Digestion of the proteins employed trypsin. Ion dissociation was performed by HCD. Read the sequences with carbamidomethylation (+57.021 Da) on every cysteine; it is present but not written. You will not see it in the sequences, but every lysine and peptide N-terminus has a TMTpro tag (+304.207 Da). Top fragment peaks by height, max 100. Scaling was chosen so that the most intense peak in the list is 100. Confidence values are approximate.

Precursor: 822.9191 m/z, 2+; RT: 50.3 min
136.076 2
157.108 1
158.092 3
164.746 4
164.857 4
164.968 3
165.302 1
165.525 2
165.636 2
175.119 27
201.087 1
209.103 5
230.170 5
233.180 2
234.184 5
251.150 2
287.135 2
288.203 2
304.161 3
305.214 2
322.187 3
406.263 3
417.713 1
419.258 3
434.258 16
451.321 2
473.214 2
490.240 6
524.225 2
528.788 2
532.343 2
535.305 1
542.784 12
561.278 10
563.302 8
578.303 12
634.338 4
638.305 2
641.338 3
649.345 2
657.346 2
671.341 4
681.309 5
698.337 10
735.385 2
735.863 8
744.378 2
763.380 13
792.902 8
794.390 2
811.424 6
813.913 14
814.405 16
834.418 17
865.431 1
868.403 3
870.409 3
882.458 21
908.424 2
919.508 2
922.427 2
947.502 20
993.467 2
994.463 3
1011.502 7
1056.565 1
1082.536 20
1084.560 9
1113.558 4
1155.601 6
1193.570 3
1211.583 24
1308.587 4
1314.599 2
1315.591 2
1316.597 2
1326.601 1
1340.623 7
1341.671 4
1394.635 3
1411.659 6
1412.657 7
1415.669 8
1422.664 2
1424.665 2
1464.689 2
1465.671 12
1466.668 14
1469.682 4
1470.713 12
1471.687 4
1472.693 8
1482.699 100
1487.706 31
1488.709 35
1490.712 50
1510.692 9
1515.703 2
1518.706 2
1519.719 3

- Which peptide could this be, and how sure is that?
  EEAEALHAWER 0.99

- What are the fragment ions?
  y_1 175.12
y_10 1211.58
y_7 882.46
b_6 947.50
y_9 1082.54
b_5 834.42
precursor-NH3++ 814.41
b_1 434.26
precursor-H2O++ 813.91
b_4 763.38
b_10 1470.71
b_8++ 578.30
b_7++ 542.78
y_4 561.28
y_5 698.34
b_7 1084.56
b_2 563.30
b_10++ 735.86
y_8 1011.50
y_3 490.24
y_6 811.42
b_8 1155.60
y_5-NH3 681.31
internal HA 209.10
b_3 634.34
b_9++ 671.34
b_9 1341.67
internal ALH 322.19
a_1 406.26
y_1-NH3 158.09
y_10-H2O 1193.57
y_2 304.16
y_3-NH3 473.21
tag ion 305.21
internal LH 251.15
internal HAWE 524.23
a_6 919.51
y_2-NH3 287.14
y_6-NH3 794.39
a_4 735.39
y_1-H2O 157.11
internal EA 201.09
a_7 1056.57
y_7-NH3 865.43
a_2 535.31

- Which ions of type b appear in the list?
  b1, b2, b3, b4, b5, b6, b7, b8, b9 and b10.

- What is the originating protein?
  Microtubule-associated protein 1A (Map1a, Q9QYR6), residues 2358 to 2368.

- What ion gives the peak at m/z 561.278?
  m/z 561.278 is y_4: the last 4 residues (AWER), charge 1+.

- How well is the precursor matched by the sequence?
  Error +0.5 ppm vs. calculated m/z 822.9187.